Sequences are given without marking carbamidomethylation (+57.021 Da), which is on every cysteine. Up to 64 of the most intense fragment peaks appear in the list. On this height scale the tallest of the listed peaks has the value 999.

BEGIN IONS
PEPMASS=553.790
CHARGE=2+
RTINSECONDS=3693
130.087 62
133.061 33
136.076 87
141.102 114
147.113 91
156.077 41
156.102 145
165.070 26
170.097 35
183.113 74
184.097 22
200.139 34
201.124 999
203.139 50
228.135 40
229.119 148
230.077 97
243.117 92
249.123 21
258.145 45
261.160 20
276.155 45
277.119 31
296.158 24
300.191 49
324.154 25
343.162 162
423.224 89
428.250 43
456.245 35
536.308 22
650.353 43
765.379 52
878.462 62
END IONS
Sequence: DILDNLFEK (99%)
Formula: C50H79N11O17
Cleavages seen: 7 of 8
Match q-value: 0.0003
Residues the ladder does not order: D1-I2
Assignments: a2 at 201.124, internal-LDN at 343.162, b2 at 229.119, internal-DN at 230.077, y1 at 147.113, y3 at 423.224, y1-NH3 at 130.087, y7 at 878.462, y6 at 765.379, y2-H2O at 258.145, y2 at 276.155, y5 at 650.353, internal-NL at 228.135, internal-ILDN at 456.245, internal-NL-CO at 200.139, internal-FE at 277.119, y4 at 536.308, internal-FE-CO at 249.123, internal-LF at 261.160

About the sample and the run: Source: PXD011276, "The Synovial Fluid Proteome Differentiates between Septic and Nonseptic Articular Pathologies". The sample analysed here came from Equus caballus. The sample: material: synovial fluid; health: healthy; collection: post mortem, abattoir; extract: ProteoMiner low-abundance protein enrichment, on-bead tryptic digest. Cleavage enzyme: trypsin. Instrument for these spectra: Q Exactive.